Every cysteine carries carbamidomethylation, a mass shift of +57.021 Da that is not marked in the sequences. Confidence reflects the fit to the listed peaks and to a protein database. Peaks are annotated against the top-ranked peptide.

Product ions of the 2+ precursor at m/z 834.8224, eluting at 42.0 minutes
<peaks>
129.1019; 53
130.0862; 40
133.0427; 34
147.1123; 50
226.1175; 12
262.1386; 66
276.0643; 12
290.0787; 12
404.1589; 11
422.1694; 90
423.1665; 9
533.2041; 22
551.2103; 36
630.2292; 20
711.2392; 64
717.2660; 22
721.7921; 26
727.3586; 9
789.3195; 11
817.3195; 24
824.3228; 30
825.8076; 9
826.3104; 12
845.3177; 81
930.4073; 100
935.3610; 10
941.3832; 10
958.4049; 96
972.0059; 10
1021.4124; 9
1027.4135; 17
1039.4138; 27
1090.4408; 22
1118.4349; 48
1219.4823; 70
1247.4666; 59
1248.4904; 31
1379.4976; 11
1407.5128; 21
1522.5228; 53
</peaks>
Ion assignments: y1 at 147.1123, y2 at 262.1386, y3 at 422.1694, y4 at 551.2103, y5 at 711.2392, y6 at 824.3228, y8 at 1039.4138, y11^2 at 721.7921, b5 at 630.2292, b6 at 717.2660, b7 at 845.3177, b7^2 at 423.1665, b8 at 958.4049, b9 at 1118.4349, b10 at 1247.4666, b11 at 1407.5128, b12 at 1522.5228, y1-H2O at 129.1019, y1-NH3 at 130.0862, y3-H2O at 404.1589, y4-H2O at 533.2041, y7-NH3 at 935.3610, y8-H2O at 1021.4124, b8-NH3 at 941.3832, a7 at 817.3195, a8 at 930.4073, a9 at 1090.4408, a10 at 1219.4823, precursor-H2O^2 at 825.8076, precursor-NH3^2 at 826.3104, CD internal at 276.0643, CE internal at 290.0787, imm C(cam) at 133.0427
Candidate peptides: {"(-17.03)-QDSCRSQLCECDK": 0.99}
Theoretical neutral mass: 1667.6338 Da | Precursor error: -2.1 ppm | Bond coverage: 9 of 12 | From protein: Phospholipase A2, membrane associated (PLA2G2A, P14555) | Species: Homo sapiens | Observed mass: 1667.630 Da

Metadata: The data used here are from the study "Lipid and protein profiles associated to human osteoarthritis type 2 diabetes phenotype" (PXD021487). Sample: Homo sapiens. enzyme=trypsin. Run on Q Exactive, fragmented with HCD.